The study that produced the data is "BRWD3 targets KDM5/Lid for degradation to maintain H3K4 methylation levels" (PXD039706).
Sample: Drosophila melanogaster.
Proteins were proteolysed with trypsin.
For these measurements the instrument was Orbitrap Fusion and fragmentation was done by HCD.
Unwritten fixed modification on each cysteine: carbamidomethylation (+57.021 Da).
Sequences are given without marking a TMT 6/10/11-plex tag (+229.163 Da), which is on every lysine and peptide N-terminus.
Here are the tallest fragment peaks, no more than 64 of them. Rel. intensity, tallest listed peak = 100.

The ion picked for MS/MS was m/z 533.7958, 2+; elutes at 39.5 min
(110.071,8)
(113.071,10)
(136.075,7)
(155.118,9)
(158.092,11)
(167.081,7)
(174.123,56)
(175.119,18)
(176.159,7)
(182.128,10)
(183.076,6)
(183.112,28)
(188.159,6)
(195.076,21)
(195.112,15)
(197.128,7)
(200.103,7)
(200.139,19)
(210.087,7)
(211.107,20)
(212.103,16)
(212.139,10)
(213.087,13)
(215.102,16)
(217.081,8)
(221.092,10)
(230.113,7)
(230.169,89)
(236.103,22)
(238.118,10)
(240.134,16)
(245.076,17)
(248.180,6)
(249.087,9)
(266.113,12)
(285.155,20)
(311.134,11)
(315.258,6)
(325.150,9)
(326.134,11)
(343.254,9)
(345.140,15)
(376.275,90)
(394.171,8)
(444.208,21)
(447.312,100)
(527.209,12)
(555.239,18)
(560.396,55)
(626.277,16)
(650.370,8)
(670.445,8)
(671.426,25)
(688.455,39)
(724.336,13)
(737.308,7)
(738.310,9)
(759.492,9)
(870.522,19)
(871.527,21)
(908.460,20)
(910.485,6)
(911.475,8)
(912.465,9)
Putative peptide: LYGSAGGGR [probable]
Theoretical neutral mass: 1065.5770 Da
Intensity explained: 14%
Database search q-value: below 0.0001
Organism: Drosophila melanogaster
Matched peaks: 175.119: y1, 724.336: y8, 343.254: b1, 650.370: b4, 158.092: y1-17, 315.258: a1, 136.075: Imm-Y, 230.169: tag ion